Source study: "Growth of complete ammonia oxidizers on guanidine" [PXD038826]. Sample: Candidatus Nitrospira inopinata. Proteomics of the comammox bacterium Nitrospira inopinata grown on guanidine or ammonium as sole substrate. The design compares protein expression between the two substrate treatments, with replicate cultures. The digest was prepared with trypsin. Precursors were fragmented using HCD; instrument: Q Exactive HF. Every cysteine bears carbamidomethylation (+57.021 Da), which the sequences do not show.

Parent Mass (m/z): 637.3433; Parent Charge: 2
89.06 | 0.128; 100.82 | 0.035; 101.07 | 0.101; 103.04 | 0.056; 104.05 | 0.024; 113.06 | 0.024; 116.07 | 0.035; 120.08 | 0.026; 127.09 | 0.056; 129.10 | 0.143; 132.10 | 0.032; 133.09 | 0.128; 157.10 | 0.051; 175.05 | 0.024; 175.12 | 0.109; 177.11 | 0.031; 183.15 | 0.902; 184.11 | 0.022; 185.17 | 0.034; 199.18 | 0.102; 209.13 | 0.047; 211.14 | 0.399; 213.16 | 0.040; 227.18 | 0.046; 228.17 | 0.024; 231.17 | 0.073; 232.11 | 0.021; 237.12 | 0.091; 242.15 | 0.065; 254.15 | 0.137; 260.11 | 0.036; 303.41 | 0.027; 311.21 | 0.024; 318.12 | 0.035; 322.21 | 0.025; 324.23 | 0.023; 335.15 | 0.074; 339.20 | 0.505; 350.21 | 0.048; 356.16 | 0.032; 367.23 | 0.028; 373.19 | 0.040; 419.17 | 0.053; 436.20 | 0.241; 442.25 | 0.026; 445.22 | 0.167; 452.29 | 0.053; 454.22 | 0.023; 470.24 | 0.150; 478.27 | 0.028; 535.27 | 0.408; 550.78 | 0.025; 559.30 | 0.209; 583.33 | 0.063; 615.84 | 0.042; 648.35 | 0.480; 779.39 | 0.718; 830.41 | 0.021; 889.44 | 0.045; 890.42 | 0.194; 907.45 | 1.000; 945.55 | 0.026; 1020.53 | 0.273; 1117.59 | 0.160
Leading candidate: [Carbamyl]-LPIQMIVTCR [more likely than not]
Peak assignments: y1 175.12 | y2 335.15 | y3 436.20 | y4 535.27 | y5 648.35 | y6 779.39 | y7 907.45 | y7++ 454.22 | y8 1020.53 | y9 1117.59 | y9++ 559.30 | b1 157.10 | b2 254.15 | b3 367.23 | y2-NH3 318.12 | y3-NH3 419.17 | y7-H2O 889.44 | y7-NH3 890.42 | y7-H2O++ 445.22 | y9-NH3++ 550.78 | b4-NH3 478.27 | a1 129.10 | int PI-CO 183.15 | int IV-CO 185.17 | int PI 211.14 | int IV 213.16 | int QM-CO 232.11 | int IQ 242.15 | int QM 260.11 | int PIQ 339.20 | int IQM 373.19 | int PIQM 470.24 | int PIQMI 583.33 | imm. Q 101.07 | imm. M 104.05